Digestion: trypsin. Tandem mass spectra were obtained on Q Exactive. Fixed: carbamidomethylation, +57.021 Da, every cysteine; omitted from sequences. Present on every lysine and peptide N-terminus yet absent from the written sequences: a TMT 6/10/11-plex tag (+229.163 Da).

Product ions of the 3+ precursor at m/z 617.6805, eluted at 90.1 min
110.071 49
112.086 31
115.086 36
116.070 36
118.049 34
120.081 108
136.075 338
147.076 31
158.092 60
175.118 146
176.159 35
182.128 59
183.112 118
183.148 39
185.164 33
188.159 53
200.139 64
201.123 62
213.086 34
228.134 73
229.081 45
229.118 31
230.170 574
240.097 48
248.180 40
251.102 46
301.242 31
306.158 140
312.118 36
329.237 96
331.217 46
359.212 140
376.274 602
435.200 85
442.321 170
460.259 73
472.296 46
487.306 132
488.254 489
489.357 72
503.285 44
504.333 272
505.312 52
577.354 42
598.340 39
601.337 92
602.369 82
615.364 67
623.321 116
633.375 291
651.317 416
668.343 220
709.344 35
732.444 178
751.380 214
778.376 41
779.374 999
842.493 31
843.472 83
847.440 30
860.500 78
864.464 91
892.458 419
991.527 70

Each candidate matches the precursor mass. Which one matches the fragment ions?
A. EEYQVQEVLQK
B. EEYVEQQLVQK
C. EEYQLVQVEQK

Result: C, EEYQLVQVEQK. b and y ions with a match: 7 for A, 5 for B and 11 for C.

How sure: 0.99
Marked peaks: imm Y (136.075), internal-VQ-CO (200.139), internal-VE-CO (201.123), internal-VQ (228.134), internal-VE (229.118), whole tag (230.170), a1 (331.217), b1 (359.212), y1 (376.274), a2 (460.259), y2-NH3 (487.306), b2 (488.254), y2 (504.333), y3-H2O (615.364), a3 (623.321), y3 (633.375), b3 (651.317), y4 (732.444), a4 (751.380), b4 (779.374), y5-H2O (842.493), y5-NH3 (843.472), y5 (860.500), a5 (864.464), b5 (892.458), b6 (991.527)